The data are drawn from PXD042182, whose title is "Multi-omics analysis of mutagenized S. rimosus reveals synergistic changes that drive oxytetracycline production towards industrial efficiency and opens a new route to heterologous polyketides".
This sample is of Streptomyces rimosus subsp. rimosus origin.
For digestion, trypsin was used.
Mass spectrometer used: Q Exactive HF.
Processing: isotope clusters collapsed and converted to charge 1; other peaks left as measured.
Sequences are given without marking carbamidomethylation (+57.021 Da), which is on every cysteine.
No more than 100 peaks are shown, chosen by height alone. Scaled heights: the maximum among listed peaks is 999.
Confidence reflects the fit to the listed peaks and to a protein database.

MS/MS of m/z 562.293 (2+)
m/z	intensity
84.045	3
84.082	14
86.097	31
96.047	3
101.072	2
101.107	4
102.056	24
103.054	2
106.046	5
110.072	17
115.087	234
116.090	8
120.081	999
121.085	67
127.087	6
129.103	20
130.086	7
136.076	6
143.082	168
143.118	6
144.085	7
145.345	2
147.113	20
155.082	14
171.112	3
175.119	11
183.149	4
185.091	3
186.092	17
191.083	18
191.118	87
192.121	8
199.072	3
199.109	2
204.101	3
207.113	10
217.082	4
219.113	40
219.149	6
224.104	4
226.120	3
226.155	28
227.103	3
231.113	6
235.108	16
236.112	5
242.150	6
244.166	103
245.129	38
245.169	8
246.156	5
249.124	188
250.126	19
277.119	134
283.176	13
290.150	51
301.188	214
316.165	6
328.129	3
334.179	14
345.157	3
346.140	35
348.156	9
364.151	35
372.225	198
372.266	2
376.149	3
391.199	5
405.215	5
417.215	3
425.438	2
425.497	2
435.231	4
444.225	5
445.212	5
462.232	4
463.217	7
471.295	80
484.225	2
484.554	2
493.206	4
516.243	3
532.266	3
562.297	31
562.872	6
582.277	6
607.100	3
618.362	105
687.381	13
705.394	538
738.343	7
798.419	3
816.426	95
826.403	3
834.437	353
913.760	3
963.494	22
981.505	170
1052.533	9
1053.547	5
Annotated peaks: y(1) +K 147.113, y(2) +P 244.166, y(3) +G 301.188, y(4) +A 372.225, y(5) +V 471.295, y(6) +F 618.362, y(7) +S 705.394, y(8) +E 834.437, y(9) +F 981.505, y(10) +A 1052.533, b(2) +AA 143.082, b(3) +F 290.150, y(1)-H2O 129.103, y(1)-NH3 130.086, y(2)-H2O 226.155, y(3)-H2O 283.176, y(7)-H2O 687.381, y(8)-H2O 816.426, y(9)-H2O 963.494, a(2) 115.087, prec(2+) 562.297, internal GP-CO 127.087, internal VA-CO 143.118, internal GP 155.082, internal VA 171.112, internal AF-CO 191.118, internal ES-H2O 199.072, internal SF-CO 207.113, internal ES 217.082, internal AF 219.113, internal AGP 226.120, internal SF 235.108, internal FE-CO 249.124, internal FE 277.119, internal SFV-H2O 316.165, internal SFV 334.179, internal FES-H2O 346.140, internal AFE 348.156, internal FES 364.151, internal SFVA 405.215, internal ESFV 463.217, immonium E-H2O 84.045, immonium K-NH3 84.082, immonium K 101.107, immonium E 102.056, immonium F 120.081, a(2) 13C 116.090, immonium F 13C 121.085, b(2) 13C 144.085, internal AF-CO 13C 192.121, internal SF 13C 236.112, y(2) 13C 245.169, internal FE-CO 13C 250.126
Candidates, best first:
  AAFESFVAGPK, firm
Modified residues: none | Matched intensity: 94% | Cleavages seen: 10 of 10 | Neutral mass: 1122.571 Da | Order not fixed by the main ion series: none